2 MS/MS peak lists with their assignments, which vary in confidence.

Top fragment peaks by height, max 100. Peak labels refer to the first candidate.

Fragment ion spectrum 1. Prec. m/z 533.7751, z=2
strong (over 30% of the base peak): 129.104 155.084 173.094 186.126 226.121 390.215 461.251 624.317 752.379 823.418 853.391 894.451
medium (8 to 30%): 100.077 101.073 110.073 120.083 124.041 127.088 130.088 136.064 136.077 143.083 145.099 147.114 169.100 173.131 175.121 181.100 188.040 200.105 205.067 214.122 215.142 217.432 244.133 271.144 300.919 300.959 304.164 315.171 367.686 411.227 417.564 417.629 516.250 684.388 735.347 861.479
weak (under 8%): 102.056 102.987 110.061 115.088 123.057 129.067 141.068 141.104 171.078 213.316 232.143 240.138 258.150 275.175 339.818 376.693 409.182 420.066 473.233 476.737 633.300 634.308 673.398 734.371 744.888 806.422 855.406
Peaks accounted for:
mz,ion
175.121,y1+ +R
232.143,y2+ +G
390.215,y4+ +GT
461.251,y5+ +A
624.317,y6+ +Y
752.379,y7+ +Q
376.693,y7++
823.418,y8+ +A
894.451,y9+ +A
173.094,b2+ +AT
244.133,b3+ +A
315.171,b4+ +A
734.371,y7-H2O+
735.347,y7-NH3+
367.686,y7-H2O++
155.084,b2-H2O+
226.121,b3-H2O+
145.099,a2+
115.088,int AA-CO
129.067,int AG
143.083,int AA
200.105,int AQ
271.144,int AAQ
101.073,Q immonium
136.077,Y immonium
Suggested sequence: ATAAQYAGTGR
Confidence: more likely than not, 75%

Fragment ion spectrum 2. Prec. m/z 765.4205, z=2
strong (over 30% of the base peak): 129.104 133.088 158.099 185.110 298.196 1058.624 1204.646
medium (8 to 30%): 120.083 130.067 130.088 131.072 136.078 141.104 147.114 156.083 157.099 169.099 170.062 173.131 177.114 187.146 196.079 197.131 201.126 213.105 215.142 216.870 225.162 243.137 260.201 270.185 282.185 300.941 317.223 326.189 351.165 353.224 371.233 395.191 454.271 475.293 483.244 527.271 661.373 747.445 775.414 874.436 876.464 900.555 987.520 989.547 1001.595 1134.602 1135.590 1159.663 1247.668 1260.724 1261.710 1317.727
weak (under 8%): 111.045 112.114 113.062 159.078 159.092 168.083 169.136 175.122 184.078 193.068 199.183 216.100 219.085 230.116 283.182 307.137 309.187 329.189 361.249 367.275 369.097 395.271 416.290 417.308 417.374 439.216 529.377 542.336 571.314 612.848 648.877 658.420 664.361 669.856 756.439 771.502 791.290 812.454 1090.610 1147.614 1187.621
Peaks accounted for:
mz,ion
147.114,y1+ +K
260.201,y2+ +I
361.249,y3+ +T
475.293,y4+ +N
661.373,y5+ +W
775.414,y6+ +N
876.464,y7+ +T
989.547,y8+ +L
1090.610,y9+ +T
1147.614,y10+ +G
1204.646,y11+ +G
1317.727,y12+ +L
213.105,b1+ +(+26)-W
326.189,b2+ +L
129.104,y1-H2O+
130.088,y1-NH3+
1187.621,y11-NH3+
185.110,a1+
298.196,a2+
216.100,int GGT
159.092,W immonium
Suggested sequence: (+26)-WLGGTLTNWNTIK
Confidence: more likely than not, 80%

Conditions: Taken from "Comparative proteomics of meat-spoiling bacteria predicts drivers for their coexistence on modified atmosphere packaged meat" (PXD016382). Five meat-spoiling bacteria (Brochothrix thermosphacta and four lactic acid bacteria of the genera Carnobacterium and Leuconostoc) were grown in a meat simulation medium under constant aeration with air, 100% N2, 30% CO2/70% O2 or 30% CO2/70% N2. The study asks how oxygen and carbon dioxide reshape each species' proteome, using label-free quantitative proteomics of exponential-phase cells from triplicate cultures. The proteins underwent trypsin digestion. How were the spectra acquired? On Q Exactive HF-X, using HCD.